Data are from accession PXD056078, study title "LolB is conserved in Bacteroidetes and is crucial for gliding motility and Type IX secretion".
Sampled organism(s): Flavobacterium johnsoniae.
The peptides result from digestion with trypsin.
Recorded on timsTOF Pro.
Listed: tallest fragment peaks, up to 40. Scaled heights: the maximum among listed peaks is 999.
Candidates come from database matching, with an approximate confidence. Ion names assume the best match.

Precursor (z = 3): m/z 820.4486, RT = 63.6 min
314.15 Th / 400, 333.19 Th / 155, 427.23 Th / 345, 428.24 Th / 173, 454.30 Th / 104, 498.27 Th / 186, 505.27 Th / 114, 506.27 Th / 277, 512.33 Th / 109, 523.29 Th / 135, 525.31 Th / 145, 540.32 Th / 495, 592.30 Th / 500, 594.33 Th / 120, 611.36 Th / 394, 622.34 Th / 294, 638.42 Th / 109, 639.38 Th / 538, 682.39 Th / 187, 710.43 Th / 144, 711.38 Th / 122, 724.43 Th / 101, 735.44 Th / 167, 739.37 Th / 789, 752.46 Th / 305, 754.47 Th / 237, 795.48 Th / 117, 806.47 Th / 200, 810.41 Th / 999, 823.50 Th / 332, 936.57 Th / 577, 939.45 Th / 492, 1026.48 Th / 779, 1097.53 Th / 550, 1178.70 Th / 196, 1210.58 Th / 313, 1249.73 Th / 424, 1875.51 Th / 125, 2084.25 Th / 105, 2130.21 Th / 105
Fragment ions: 333.19 is y3 +GTR, 505.27 is y5 +TA, 592.30 is y6 +S, 739.37 is y7 +F, 810.41 is y8 +A, 939.45 is y9 +E, 1026.48 is y10 +S, 1097.53 is y11 +A, 314.15 is b3 +NAQ, 427.23 is b4 +L, 540.32 is b5 +L, 639.38 is b6 +V, 752.46 is b7 +L, 823.50 is b8 +A, 1178.70 is b11 +INQ, 1249.73 is b12 +A, 523.29 is b5-NH3, 735.44 is b7-NH3
Putative peptide: NAQLLVLAINQALASEAFSTAGTR
Estimated probability: 99%
Other candidates: n/a
Molecular formula: C107H179N31O35
Theoretical neutral mass: 2458.3180 Da
Precursor mass error: +2.4 ppm
Backbone bonds with an ion: 16 of 23
Species: Flavobacterium johnsoniae
Measured neutral mass: 2458.324 Da
Stretches of unproven order: N1-Q3, I9-Q11, T20-A21, G22-R24